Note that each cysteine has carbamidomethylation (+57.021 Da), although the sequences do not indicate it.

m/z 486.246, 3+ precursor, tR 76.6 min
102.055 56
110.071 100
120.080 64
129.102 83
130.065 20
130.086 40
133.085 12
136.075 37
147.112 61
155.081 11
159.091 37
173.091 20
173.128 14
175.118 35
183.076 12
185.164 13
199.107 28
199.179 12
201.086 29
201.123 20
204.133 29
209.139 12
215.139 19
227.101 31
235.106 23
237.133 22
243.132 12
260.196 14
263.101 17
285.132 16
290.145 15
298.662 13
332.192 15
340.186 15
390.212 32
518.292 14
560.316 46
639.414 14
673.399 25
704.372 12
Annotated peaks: imm(E) at 102.055, imm(H) at 110.071, imm(F) at 120.080, y1-H2O at 129.102, y1-NH3 at 130.086, y1 at 147.112, imm(W) at 159.091, a2 at 199.107, b2 at 227.101, b3 at 340.186, y5 at 518.292, y6 at 704.372
Plausible peptides:
1. PELFHEWTGNVK 85%
PTMs: none; Theoretical neutral mass: 1455.7147 Da; Explained intensity: 49%; Bonds covered: 5 of 11; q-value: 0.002; Observed mass: 1455.716 Da; Specificity: one end was not made by the enzyme

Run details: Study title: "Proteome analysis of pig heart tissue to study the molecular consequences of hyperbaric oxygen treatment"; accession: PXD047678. organism=Sus scrofa domesticus. The study asks whether oxygen availability controls OXPHOS enzyme assembly and activity in subsarcolemmal and interfibrillar cardiac mitochondria. Piglets were ventilated under normobaric (control) or hyperbaric hyperoxic (HBO) conditions for 240 min. This dataset is a full tissue proteome of heart tissue, split into a Triton-insoluble myofilament pellet and a soluble supernatant, used to check for general tissue remodeling. Experimental condition: material: heart tissue (left ventricle); treatment: control (normobaric ventilation); extract: Triton X-100 insoluble pellet (myofilaments). Peptides were produced with trypsin as the protease. Instrument: Q Exactive (fragmentation by HCD).